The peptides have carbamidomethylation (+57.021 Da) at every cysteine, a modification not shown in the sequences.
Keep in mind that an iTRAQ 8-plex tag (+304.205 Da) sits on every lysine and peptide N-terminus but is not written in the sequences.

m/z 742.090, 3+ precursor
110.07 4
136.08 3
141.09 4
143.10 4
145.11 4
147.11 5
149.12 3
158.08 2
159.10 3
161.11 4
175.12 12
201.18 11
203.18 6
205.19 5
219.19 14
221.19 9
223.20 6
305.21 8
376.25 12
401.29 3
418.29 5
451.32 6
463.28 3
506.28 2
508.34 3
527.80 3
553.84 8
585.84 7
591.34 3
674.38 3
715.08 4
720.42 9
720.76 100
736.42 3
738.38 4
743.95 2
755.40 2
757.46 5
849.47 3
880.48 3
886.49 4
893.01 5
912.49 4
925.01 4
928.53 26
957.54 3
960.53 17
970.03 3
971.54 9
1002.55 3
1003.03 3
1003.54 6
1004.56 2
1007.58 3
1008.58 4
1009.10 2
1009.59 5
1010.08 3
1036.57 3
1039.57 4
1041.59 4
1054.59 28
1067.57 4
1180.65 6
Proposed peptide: ASQM[Oxidation]KPAEVQEILR, secure, 99%
Modifications: oxidation on M4
Formula: C82[13C]14H166N26[15N]2O29S
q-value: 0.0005
Organism: Phaeodactylum tricornutum
Residues the ladder does not order: V9-E11
Peak labels: 175.12 -> y1; 376.25 -> b1; 401.29 -> y3; 463.28 -> b2; 527.80 -> y9^2; 585.84 -> b5^2; 591.34 -> b3; 674.38 -> b4-CH4SO; 720.76 -> parent-CH4SO^3; 736.42 -> parent-NH3^3; 738.38 -> b4; 743.95 -> y10^2; 757.46 -> y6; 886.49 -> y7; 893.01 -> y13-CH4SO^2; 912.49 -> b11^2; 925.01 -> y13^2; 957.54 -> y8; 960.53 -> b12-NH3^2; 1036.57 -> y9-H2O; 1054.59 -> y9

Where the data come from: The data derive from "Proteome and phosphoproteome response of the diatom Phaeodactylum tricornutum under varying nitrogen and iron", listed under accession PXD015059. The sample analysed here came from Phaeodactylum tricornutum. Conditions of this sample: material: cells. Proteolysis was carried out with trypsin. The mass spectrometer used for acquisition was LTQ Orbitrap Velos.